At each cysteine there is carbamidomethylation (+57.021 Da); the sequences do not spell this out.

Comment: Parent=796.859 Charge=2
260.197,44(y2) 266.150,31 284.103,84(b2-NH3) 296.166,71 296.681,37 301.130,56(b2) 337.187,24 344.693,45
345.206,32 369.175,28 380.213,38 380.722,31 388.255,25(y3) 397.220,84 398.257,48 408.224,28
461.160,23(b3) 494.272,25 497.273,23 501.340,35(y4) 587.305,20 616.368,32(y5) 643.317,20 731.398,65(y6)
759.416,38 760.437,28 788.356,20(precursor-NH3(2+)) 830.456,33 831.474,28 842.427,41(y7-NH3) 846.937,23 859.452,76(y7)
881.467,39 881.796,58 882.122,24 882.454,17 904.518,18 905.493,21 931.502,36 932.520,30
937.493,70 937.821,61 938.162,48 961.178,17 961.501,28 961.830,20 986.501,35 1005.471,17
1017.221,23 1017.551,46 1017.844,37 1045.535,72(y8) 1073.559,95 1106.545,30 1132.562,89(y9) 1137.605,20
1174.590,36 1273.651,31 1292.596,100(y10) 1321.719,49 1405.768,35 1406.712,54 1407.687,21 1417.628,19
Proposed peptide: WNCSWQDDLQLK (very high, 99%)
Modifications: only the fixed ones
Elemental formula: C70H101N19O22S
Backbone bonds with an ion: 9 of 11
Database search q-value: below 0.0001
Source protein: TetR/AcrR family transcriptional regulator (HNV28_20110, A0A7Y4IL74)
Protein positions: 132-143
Organism: Myxococcus xanthus
Observed mass: 1591.703 Da
Order taken from the database: W1-N2, L11-K12

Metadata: Sampled organism(s): Myxococcus xanthus. Sample conditions: material: cells; treatment: biotin 100 µM and cephalexin 35 µg/ml; time: 4 h; medium: 1% CTT liquid medium; extract: streptavidin enrichment of biotinylated proteins, on-bead tryptic digest. Digested with trypsin. The measurements used Orbitrap Exploris 480 as the mass spectrometer and HCD for fragmentation.